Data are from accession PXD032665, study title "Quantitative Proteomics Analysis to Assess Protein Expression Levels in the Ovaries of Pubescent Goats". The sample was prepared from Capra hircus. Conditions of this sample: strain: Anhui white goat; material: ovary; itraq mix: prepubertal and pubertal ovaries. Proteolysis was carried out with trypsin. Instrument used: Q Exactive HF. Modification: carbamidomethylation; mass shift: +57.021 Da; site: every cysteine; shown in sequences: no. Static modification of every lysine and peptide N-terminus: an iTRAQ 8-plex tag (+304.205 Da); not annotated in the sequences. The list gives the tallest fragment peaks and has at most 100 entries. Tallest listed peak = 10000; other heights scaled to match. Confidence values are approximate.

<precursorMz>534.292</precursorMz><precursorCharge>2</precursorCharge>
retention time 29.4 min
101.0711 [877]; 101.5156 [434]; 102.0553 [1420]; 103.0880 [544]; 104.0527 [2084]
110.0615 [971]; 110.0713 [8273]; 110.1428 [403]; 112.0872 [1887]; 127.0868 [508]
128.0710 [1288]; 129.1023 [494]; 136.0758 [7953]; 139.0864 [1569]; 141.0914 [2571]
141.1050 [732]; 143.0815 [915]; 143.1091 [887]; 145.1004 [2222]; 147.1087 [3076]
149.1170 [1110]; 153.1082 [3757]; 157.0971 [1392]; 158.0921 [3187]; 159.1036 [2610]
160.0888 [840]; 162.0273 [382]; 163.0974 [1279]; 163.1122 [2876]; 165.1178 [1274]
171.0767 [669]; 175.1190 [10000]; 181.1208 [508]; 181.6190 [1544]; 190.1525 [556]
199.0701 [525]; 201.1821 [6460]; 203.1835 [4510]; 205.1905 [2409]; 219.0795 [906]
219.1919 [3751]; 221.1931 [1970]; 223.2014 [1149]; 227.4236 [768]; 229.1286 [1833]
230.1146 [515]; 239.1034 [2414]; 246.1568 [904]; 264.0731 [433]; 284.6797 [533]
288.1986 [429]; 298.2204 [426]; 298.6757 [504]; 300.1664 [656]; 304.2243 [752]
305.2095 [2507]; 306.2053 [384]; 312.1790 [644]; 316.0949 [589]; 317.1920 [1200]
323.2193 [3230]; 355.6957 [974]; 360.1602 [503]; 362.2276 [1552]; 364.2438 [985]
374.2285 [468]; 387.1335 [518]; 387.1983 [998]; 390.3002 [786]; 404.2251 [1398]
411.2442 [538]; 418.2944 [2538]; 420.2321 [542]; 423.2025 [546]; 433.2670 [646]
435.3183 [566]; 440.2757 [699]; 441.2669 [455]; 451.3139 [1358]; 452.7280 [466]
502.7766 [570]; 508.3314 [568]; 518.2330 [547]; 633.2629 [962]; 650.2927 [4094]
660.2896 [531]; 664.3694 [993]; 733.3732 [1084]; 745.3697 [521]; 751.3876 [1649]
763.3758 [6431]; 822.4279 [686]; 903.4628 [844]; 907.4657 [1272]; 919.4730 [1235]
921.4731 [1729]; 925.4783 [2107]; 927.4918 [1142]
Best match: IDMSAAR
Assignment confidence: high, 90%
Elemental formula: C37[13C]7H78N13[15N]O14S; Matched intensity: 25%; Backbone bonds with an ion: 5 of 6; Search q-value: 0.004; Neutral mass: 1066.569 Da; Order taken from the database: D2-M3
Identified fragments: 175.1190: y1 | 650.2927: y6 | 158.0921: y1-NH3 | 418.2944: b1 | 104.0527: immonium M | 112.0872: immonium R-NH3 | 229.1286: y2-NH3 | 751.3876: b4 | 404.2251: y4 | 317.1920: y3 | 733.3732: b4-H2O | 387.1983: y4-NH3 | 664.3694: b3 | 633.2629: y6-NH3 | 246.1568: y2 | 390.3002: a1 | 822.4279: b5 | 300.1664: y3-NH3 | 518.2330: y5-NH3 | 230.1146: internal SAA